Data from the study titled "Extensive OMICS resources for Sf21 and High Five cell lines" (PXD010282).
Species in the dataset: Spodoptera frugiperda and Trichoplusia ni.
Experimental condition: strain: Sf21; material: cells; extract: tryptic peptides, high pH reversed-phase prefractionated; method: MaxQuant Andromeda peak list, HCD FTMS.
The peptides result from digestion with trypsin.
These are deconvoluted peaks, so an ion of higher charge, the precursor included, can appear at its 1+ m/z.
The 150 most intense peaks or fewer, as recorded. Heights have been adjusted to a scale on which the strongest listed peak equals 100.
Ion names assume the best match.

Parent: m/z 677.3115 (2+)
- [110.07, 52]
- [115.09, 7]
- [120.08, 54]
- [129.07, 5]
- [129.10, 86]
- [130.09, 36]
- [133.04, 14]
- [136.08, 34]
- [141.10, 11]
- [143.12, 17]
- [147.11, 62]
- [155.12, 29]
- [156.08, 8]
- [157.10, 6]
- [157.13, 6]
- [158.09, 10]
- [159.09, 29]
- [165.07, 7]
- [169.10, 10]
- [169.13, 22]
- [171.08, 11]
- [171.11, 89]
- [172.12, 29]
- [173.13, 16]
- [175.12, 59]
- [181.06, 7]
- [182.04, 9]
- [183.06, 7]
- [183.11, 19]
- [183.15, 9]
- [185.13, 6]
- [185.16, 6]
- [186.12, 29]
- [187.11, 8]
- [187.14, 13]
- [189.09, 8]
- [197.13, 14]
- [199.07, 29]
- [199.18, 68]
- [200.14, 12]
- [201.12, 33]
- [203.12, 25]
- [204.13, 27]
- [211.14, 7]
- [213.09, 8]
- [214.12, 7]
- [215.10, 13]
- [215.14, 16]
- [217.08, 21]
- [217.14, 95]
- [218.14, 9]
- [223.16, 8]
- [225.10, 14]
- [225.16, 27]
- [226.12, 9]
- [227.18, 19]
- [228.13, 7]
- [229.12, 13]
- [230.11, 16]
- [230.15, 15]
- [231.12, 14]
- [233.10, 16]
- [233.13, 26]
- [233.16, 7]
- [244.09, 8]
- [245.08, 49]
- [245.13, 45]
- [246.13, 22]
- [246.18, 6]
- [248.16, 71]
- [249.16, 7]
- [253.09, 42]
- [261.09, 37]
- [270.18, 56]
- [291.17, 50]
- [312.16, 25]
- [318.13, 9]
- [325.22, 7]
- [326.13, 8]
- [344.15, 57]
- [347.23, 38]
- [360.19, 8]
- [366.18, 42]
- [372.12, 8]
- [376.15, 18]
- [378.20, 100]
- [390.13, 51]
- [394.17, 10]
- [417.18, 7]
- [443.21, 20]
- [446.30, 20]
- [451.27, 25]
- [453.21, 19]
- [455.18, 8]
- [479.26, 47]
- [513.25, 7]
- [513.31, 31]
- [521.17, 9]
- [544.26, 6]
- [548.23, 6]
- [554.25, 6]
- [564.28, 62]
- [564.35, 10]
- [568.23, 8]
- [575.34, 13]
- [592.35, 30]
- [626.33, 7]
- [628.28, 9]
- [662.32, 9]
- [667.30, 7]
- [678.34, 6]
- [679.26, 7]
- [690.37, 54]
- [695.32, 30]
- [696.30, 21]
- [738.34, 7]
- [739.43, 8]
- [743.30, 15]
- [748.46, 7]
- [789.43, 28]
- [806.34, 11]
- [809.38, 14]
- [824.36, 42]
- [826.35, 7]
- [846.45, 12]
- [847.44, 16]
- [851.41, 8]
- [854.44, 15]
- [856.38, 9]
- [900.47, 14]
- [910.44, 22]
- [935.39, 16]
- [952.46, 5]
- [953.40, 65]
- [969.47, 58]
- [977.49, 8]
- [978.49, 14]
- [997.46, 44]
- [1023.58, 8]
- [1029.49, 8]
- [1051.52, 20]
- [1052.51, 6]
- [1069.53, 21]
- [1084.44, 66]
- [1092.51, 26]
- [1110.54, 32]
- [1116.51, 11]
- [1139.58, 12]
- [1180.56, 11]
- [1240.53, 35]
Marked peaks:
147.11 y1
204.13 y2
291.17 y3
378.20 y4
564.28 y5
695.32 y6
824.36 y7
953.40 y8
1084.44 y9
1240.53 y11
171.11 b2
270.18 b3
129.10 y1-H2O
130.09 y1-NH3
186.12 y2-H2O
187.11 y2-NH3
806.34 y7-H2O
935.39 y8-H2O
143.12 a2
372.12 internal MEE-H2O
390.13 internal MEE
417.18 internal GVME
521.17 internal MEEM
159.09 imm W
172.12 b2 13C
Top candidate: IGVMEEMWSSGK
Posterior probability: 99%
Not ruled out: none close
Modified residues: none
Molecular formula: C58H92N14O19S2
Precursor error: -1.5 ppm
Matched intensity: 30%
Bond coverage: 11 of 11
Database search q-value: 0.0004
Order not shown by the fragments: none